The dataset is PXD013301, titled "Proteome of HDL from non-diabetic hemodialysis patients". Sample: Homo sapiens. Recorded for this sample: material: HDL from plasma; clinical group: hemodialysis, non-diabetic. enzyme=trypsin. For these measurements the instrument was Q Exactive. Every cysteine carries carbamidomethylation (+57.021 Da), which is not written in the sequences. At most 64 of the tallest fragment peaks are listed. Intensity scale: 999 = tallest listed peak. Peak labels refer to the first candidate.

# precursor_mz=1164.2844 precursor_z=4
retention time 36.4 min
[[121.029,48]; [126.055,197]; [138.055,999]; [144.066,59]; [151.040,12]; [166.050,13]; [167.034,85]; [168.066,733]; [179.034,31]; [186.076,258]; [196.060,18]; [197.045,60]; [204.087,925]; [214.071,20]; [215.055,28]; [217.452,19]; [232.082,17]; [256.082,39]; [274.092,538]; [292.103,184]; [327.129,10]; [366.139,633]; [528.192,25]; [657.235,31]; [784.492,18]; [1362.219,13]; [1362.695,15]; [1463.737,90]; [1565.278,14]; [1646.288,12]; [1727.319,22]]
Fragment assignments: -
Likeliest peptide: unassigned
Observed mass: 4653.108 Da